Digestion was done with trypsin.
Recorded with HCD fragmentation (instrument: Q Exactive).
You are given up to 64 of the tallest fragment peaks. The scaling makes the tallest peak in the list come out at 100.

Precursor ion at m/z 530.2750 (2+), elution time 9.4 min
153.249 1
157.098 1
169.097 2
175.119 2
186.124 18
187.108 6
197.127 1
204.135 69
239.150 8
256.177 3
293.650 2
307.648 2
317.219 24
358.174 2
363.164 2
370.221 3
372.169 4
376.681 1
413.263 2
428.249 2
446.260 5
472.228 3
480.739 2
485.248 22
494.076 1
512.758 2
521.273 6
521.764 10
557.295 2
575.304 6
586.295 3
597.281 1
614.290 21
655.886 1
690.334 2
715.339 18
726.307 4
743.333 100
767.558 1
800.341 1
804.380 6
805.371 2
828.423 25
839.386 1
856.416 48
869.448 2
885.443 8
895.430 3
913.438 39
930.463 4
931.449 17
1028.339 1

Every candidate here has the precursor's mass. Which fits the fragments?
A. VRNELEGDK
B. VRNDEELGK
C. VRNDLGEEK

Candidate B: VRNDEELGK. Matched b and y ions stand at 6 for A, 16 for B and 8 for C.

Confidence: almost certain
Annotation: 186.124 [y2-18]; 187.108 [y2-17]; 204.135 [y2]; 239.150 [b2-17]; 256.177 [b2]; 307.648 [b5^2]; 317.219 [y3]; 363.164 [b6-18^2]; 370.221 [b3]; 372.169 [b6^2]; 428.249 [y4-18]; 446.260 [y4]; 472.228 [y8-17^2]; 480.739 [y8^2]; 485.248 [b4]; 521.273 [prec-18^2]; 521.764 [prec-17^2]; 557.295 [y5-18]; 575.304 [y5]; 586.295 [a5]; 614.290 [b5]; 690.334 [y6]; 715.339 [a6]; 726.307 [b6-17]; 743.333 [b6]; 804.380 [y7]; 828.423 [a7]; 839.386 [b7-17]; 856.416 [b7]; 885.443 [a8]; 895.430 [b8-18]; 913.438 [b8]